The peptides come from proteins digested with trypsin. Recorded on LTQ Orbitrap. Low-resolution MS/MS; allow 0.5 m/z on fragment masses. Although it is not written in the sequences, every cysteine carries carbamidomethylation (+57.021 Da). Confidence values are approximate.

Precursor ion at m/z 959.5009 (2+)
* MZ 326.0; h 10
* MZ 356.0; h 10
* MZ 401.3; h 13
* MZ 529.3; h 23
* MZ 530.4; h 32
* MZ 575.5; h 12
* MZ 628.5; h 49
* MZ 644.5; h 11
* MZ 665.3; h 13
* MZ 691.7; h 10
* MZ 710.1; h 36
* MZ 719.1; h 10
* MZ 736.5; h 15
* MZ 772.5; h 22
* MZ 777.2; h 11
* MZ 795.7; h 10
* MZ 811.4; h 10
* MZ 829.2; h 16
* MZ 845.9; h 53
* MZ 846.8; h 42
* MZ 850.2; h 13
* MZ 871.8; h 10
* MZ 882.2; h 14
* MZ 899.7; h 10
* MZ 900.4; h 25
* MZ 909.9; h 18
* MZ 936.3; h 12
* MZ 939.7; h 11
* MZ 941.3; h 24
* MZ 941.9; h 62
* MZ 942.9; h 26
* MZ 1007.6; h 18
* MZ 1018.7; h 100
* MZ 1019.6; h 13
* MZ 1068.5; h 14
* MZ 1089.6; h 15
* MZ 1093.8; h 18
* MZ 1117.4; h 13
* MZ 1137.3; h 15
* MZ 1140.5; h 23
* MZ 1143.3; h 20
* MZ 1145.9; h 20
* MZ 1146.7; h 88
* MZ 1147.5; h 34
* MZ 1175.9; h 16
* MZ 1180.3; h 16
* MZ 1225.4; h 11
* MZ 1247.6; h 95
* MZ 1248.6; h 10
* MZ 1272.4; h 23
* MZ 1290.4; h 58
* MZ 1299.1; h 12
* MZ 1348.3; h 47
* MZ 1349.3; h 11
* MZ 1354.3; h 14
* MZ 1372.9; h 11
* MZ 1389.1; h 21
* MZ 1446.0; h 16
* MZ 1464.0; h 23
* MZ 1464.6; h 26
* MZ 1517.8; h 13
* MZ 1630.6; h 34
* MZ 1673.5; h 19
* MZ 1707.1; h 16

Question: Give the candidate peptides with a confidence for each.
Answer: VQQVDTTGAGDAFVGALLR (0.99)

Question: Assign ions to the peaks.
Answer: 401.3 y3 | 529.3 y5 | 628.5 y6 | 1018.7 y10 | 1089.6 y11 | 1146.7 y12 | 1247.6 y13 | 1348.3 y14 | 1464.0 y15 | 845.9 y17(2+) | 909.9 y18(2+) | 356.0 b3 | 772.5 b7 | 829.2 b8 | 900.4 b9 | 1290.4 b13 | 1517.8 b16 | 1630.6 b17 | 811.4 b8-18 | 882.2 b9-18 | 1272.4 b13-18 | 1019.6 y10 M+1 | 1147.5 y12 M+1 | 1248.6 y13 M+1 | 1349.3 y14 M+1

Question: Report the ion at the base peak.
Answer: Peak m/z 1018.7 -> y10: the last 10 residues (GDAFVGALLR), charge 1+.